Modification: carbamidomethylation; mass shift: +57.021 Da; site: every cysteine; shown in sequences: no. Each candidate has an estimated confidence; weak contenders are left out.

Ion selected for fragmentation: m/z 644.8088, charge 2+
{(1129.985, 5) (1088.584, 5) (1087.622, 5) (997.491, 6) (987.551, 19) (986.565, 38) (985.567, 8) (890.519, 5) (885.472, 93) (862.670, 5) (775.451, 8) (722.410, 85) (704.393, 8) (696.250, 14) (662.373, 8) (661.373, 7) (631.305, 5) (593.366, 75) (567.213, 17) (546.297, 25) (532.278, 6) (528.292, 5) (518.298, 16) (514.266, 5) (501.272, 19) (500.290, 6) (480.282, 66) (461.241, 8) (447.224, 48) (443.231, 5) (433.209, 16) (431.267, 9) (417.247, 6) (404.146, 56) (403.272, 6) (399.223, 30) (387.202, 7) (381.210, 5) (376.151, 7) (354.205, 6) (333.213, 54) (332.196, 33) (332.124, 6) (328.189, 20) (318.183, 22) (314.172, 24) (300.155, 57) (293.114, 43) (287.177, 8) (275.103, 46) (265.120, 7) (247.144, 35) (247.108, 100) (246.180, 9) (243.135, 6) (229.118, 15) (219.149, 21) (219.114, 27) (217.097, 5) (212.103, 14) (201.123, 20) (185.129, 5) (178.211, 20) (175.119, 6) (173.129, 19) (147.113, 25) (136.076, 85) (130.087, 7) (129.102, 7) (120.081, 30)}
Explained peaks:
- 147.11: y1 +K
- 246.18: y2 +V
- 333.21: y3 +S
- 480.28: y4 +F
- 593.37: y5 +L
- 722.41: y6 +E
- 885.47: y7 +Y
- 275.10: b2 +[-17.0265]-QY
- 404.15: b3 +E
- 567.21: b4 +Y
- 696.25: b5 +E
- 129.10: y1-H2O
- 130.09: y1-NH3
- 704.39: y6-H2O
- 997.49: y8-NH3
- 247.11: a2
- 376.15: a3
- 243.14: EL internal
- 265.12: YE-CO internal
- 293.11: YE internal
- 120.08: immonium F
- 136.08: immonium Y
Leading candidate: [-17.0265]-QYEYELFSVK
Confidence: 0.99
Formula: C62H85N11O19
Intensity explained: 55%
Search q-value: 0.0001
Observed mass: 1287.603 Da

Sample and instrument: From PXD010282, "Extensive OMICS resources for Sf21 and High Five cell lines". The study's record names Spodoptera frugiperda and Trichoplusia ni. Recorded for this sample: strain: High Five; material: cells; extract: tryptic peptides, high pH reversed-phase prefractionated; method: MaxQuant Andromeda peak list, HCD FTMS. Cleavage enzyme: trypsin. The software merged each recognised isotope cluster into one peak at charge 1.